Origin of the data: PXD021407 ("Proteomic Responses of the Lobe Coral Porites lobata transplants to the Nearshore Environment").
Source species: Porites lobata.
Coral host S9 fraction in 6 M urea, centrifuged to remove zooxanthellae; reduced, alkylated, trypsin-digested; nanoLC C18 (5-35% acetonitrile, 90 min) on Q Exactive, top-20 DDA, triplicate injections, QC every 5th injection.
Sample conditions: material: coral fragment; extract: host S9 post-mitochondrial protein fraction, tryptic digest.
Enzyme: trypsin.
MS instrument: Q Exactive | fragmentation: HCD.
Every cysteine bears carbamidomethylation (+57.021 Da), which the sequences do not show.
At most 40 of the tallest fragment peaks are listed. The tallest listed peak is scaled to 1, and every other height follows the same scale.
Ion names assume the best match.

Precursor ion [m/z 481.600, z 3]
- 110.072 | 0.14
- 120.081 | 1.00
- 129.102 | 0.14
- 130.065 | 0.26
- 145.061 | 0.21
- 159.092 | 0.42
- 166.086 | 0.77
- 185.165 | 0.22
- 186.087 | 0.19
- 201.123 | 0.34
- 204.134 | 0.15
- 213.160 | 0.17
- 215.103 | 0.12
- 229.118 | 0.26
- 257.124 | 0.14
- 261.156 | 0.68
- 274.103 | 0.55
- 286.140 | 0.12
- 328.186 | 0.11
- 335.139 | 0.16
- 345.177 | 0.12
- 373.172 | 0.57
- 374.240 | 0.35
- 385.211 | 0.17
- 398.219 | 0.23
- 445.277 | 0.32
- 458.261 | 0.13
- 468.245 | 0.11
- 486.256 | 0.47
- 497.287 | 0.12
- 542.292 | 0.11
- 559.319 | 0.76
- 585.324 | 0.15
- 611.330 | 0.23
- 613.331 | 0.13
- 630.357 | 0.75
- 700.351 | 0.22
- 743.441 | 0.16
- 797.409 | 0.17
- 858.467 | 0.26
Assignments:
  129.10 y1-18
  145.06 b2
  185.17 internal-VL-28
  186.09 internal-AN
  201.12 internal-EV-28
  204.13 y2
  213.16 internal-VL
  215.10 internal-VD
  229.12 internal-EV
  257.12 internal-ANA
  261.16 y3
  274.10 b3
  286.14 internal-GEV
  328.19 internal-LVD
  345.18 a4
  373.17 b4
  374.24 y4
  445.28 y5
  458.26 a5
  468.25 b5-18
  486.26 b5
  542.29 y6-17
  559.32 y6
  585.32 b6
  613.33 y7-17
  630.36 y7
  700.35 b7
  743.44 y8
  858.47 y9
Call: SGEVLVDLANALGGK - confident
Chemical formula: C62H107N17O22 | Calculated monoisotopic mass: 1441.7777 Da | Matched intensity: 69% | Bonds covered: 12 of 14 | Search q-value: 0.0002 | Organism: Porites lobata | Observed mass: 1441.778 Da | Order taken from the database: S1-G2, G14-K15